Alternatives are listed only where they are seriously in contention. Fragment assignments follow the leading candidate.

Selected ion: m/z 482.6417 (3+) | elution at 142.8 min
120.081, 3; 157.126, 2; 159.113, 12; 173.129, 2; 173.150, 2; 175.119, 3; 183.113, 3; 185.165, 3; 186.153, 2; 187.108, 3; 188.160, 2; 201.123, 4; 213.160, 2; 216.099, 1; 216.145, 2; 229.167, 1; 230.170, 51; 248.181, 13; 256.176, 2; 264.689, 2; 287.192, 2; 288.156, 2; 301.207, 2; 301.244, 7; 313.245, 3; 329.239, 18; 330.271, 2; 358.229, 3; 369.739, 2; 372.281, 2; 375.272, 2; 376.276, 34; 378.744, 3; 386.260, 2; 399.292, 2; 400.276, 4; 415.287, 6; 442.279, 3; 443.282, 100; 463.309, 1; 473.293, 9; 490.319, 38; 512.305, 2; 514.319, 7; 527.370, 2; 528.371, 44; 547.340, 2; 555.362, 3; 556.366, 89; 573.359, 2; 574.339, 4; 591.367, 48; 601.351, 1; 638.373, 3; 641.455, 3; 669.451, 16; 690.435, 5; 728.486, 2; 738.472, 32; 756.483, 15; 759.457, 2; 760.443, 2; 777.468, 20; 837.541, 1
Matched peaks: y1 at 376.276 | y2 at 490.319 | y3 at 591.367 | y4 at 690.435 | y5 at 777.468 | b1 at 329.239 | b2 at 443.282 | b3 at 556.366 | b4 at 669.451 | b5 at 756.483 | y2-NH3 at 473.293 | y3-H2O at 573.359 | y3-NH3 at 574.339 | y5-H2O at 759.457 | y5-NH3 at 760.443 | b5-H2O at 738.472 | b6-H2O at 837.541 | a1 at 301.244 | a2 at 415.287 | a3 at 528.371 | a4 at 641.455 | a5 at 728.486 | internal SV-CO at 159.113 | internal IS-CO at 173.129 | internal IS-H2O at 183.113 | internal SV at 187.108 | internal IS at 201.123 | internal TN at 216.099 | internal SVT at 288.156 | intact tag at 230.170
Sequences that fit:
#1 (+229.16)-VNIISVTNK(+229.16) - 0.99
Elemental formula: C59[13C]8H118N14[15N]2O18 | Explained intensity: 86% | Source protein: Eukaryotic translation initiation factor 2A (EIF2A, Q9BY44) | Residues: 59-67 | Neutral mass: 1444.903 Da | Stretches of unproven order: none

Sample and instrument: This sample is of Homo sapiens origin. Digestion of the proteins employed trypsin. Instrument: Q Exactive (fragmentation by HCD).